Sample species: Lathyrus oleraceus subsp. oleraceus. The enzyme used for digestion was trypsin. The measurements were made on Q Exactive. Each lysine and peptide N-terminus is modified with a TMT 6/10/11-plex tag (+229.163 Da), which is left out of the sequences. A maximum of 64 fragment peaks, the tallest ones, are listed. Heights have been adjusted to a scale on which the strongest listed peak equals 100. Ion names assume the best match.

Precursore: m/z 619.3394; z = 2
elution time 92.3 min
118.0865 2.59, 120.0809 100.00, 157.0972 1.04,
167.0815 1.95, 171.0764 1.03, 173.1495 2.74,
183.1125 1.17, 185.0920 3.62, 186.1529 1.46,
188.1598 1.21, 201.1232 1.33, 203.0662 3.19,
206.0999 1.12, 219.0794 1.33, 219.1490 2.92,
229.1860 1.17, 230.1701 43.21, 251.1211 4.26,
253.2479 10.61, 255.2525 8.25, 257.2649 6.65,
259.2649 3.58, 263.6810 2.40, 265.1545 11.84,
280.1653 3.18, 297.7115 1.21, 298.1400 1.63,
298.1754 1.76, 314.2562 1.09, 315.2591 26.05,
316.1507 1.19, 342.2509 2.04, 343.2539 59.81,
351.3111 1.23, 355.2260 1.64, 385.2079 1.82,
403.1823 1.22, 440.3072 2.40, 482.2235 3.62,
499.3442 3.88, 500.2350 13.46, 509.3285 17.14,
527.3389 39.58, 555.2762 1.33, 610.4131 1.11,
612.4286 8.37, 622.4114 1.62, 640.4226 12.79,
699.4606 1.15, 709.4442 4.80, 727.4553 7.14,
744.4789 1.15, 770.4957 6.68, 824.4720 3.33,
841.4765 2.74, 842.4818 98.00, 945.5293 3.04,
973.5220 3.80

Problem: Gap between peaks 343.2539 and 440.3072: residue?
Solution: Gap 97.0533: proline (P), residue mass 97.0528.

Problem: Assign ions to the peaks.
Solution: 118.0865 is y1 +V; 265.1545 is y2 +F; 343.2539 is b1 +L; 440.3072 is b2 +P; 527.3389 is b3 +S; 640.4226 is b4 +L; 727.4553 is b5 +S; 842.4818 is b6 +D; 973.5220 is b7 +M; 509.3285 is b3-H2O; 622.4114 is b4-H2O; 709.4442 is b5-H2O; 824.4720 is b6-H2O; 315.2591 is a1; 499.3442 is a3; 612.4286 is a4; 699.4606 is a5; 945.5293 is a7; 157.0972 is internal-PS-CO; 167.0815 is internal-PS-H2O; 183.1125 is internal-SL-H2O; 185.0920 is internal-PS; 201.1232 is internal-SL; 203.0662 is internal-SD; 280.1653 is internal-PSL-H2O; 298.1400 is internal-LSD-H2O; 298.1754 is internal-PSL; 316.1507 is internal-LSD; 385.2079 is internal-PSLS; 403.1823 is internal-SLSD; 500.2350 is internal-PSLSD; 120.0809 is immonium F; 230.1701 is whole tag

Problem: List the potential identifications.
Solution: LPSLSDMFV
Est. probability: 0.99
Close rivals: none

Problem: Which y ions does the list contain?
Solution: y1 and y2.

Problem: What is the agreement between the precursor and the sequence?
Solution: Calculated m/z 619.3386 implies an error of +1.2 ppm.